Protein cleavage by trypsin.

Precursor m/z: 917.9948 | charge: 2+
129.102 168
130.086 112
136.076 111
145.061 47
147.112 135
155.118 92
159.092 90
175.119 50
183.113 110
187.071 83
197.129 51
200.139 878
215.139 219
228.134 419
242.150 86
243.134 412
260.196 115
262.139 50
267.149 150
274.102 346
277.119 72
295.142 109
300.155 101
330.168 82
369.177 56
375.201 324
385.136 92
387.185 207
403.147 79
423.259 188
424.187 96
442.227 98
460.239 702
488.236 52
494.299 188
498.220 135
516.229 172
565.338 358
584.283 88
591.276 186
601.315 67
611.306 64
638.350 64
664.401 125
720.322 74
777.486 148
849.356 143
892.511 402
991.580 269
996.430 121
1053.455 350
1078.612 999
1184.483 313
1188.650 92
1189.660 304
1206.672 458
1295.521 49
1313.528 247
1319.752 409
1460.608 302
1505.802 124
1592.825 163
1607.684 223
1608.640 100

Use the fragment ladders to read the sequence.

Given a precursor m/z of 917.9948 and a charge of 2+, the neutral mass equals 1833.975 Da.

y series read C-terminus first; origin at water plus a proton (19.018):
y1 147.112: +128.094 = K
y2 260.196: +113.084 = L/I
y3 423.259: +163.063 = Y
y4 494.299: +71.040 = A
y5 565.338: +71.039 = A
y6 664.401: +99.063 = V
y7 777.486: +113.085 = L/I
y8 892.511: +115.025 = D
y9 991.580: +99.069 = V
y10 1078.612: +87.032 = S
y11 1206.672: +128.060 = Q
y12 1319.752: +113.080 = L/I
y14 1505.802: +186.050 = a gap that may be A + D, or E + G (this step gives no order)
Delta (MH+ - last y): 329.18 = residues left unassigned

b ladder from the N-terminus, baseline proton = 1.007:
b2 243.134: +242.127 = a gap that may be E + L/I, or K + N (this step gives no order)
b3 330.168: +87.034 = S
b4 387.185: +57.017 = G
b5 516.229: +129.044 = E

From these steps alone: <gap 242.127>SGELQSVDLVAAYLK. Read L as L or I.

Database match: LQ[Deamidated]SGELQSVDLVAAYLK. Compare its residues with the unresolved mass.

Gap 242.127 -> LQ[Deamidated] (242.127)
Total: 1833.972 Da calculated, 1833.975 Da from the precursor.

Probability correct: 0.98
Fragment annotation:
- y1 +K, 147.112
- y2 +L, 260.196
- y3 +Y, 423.259
- y4 +A, 494.299
- y5 +A, 565.338
- y6 +V, 664.401
- y7 +L, 777.486
- y8 +D, 892.511
- y9 +V, 991.580
- y10 +S, 1078.612
- y11 +Q, 1206.672
- y12 +L, 1319.752
- y14 +GE, 1505.802
- b2 +LQ[Deamidated], 243.134
- b3 +S, 330.168
- b4 +G, 387.185
- b5 +E, 516.229
- y1-18, 129.102
- y1-17, 130.086
- y11-18, 1188.650
- b4-18, 369.177
- b5-18, 498.220
- b6-18, 611.306
- a2, 215.139
- a5, 488.236
- int. SG, 145.061
- int. GE, 187.071
- int. LQ, 242.150
- int. Q[Deamidated]SG, 274.102
- int. GEL, 300.155
- int. Q[Deamidated]SGE, 403.147
- immonium Y, 136.076